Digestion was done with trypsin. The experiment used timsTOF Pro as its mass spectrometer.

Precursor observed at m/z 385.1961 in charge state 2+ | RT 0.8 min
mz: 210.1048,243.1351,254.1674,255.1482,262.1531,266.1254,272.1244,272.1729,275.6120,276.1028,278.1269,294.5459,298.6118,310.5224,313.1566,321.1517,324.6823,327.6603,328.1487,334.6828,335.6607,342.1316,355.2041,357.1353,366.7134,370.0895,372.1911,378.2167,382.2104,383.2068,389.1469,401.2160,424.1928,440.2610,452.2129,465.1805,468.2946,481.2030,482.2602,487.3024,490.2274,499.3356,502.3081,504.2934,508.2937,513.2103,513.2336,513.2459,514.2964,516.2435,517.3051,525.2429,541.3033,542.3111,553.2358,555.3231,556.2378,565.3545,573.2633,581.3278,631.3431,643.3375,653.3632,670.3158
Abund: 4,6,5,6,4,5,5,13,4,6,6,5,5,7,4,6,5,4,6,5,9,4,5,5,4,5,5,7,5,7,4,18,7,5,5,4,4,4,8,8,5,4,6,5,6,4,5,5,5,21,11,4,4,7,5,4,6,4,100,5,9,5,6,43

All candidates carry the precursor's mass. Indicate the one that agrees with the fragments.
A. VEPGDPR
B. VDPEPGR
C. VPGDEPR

C

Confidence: 99%
Fragment assignments:
y2-NH3	255.1482
y2	272.1729
y5-H2O 2+	278.1269
y6 2+	335.6607
int. DEP	342.1316
y3-H2O	383.2068
y3	401.2160
y4	516.2435
y5-NH3	556.2378
y5	573.2633
y6	670.3158